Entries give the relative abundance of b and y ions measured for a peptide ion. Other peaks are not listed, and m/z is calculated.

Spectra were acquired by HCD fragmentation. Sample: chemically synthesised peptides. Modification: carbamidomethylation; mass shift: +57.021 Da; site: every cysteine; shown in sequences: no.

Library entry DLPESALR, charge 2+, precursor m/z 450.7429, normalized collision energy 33
175.119:0.249 = y1
229.118:0.063 = b2
288.203:0.033 = y2
336.687:0.651 = y6++
359.240:0.051 = y3
446.272:0.807 = y4
575.315:0.759 = y5
672.367:1.000 = y6

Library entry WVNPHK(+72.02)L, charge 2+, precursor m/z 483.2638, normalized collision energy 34
132.102:0.012 = y1
286.155:0.120 = b2
332.218:0.425 = y2
469.277:1.000 = y3
566.330:0.567 = y4
634.310:0.106 = b5
680.373:0.102 = y5
779.441:0.209 = y6

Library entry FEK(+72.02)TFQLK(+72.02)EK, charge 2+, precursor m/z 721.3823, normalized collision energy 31
147.113:0.333 = y1
276.155:0.221 = y2
277.118:0.490 = b2
432.745:0.049 = y6++
476.271:0.614 = y3
477.234:0.604 = b3
483.269:0.009 = y7++
578.282:0.126 = b4
583.327:0.165 = y8++
589.356:0.591 = y4
717.414:0.367 = y5
725.350:0.040 = b5
853.409:0.076 = b6
864.483:0.743 = y6
965.530:1.000 = y7
1165.646:0.474 = y8
1294.689:0.072 = y9

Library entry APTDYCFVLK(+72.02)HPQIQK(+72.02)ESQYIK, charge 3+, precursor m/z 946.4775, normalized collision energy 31
147.113:0.802 = y1
169.097:1.000 = b2
260.197:0.476 = y2
270.145:0.454 = b3
385.172:0.898 = b4
423.260:0.326 = y3
548.235:0.219 = b5
551.319:0.098 = y4
634.305:0.029 = b10++
638.351:0.314 = y5
668.859:0.034 = y10++
717.385:0.729 = y11++
767.393:0.157 = y6
785.915:0.293 = y12++
815.390:0.035 = b13++
871.932:0.021 = b14++
885.973:0.264 = y13++
942.515:0.367 = y14++
954.403:0.022 = b8
967.509:0.098 = y7
992.049:0.173 = y15++
1065.583:0.353 = y16++
1095.568:0.230 = y8
1100.541:0.121 = b17++
1144.057:0.074 = b18++
1145.599:0.021 = y17++
1267.603:0.009 = b10
1336.711:0.010 = y10
1433.763:0.863 = y11
1570.822:0.325 = y12
1629.773:0.013 = b13
1770.938:0.014 = y13

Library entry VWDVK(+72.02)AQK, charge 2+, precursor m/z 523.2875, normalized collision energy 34
147.113:0.380 = y1
275.171:0.103 = y2
286.155:0.172 = b2
346.208:0.237 = y3
401.182:0.094 = b3
546.325:0.280 = y4
645.393:0.199 = y5
760.420:1.000 = y6
946.499:0.296 = y7

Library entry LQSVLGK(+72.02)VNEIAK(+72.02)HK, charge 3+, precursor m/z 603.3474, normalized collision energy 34
147.113:0.292 = y1
242.150:0.835 = b2
284.172:0.495 = y2
329.182:0.180 = b3
399.740:0.092 = b7++
428.250:0.069 = b4
456.251:0.066 = y7++
484.288:0.321 = y3
505.785:0.064 = y8++
506.295:0.047 = b9++
541.334:0.031 = b5
555.325:0.521 = y4
598.356:0.028 = b6
605.843:0.123 = y9++
634.354:0.445 = y10++
668.409:0.349 = y5
690.896:0.442 = y11++
740.430:0.053 = y12++
783.946:0.178 = y13++
797.452:0.182 = y6
798.472:0.382 = b7
911.495:1.000 = y7
1010.563:0.731 = y8
1011.583:0.362 = b9
1140.626:0.023 = b10
1210.679:0.129 = y9
1267.700:0.587 = y10
1380.785:0.190 = y11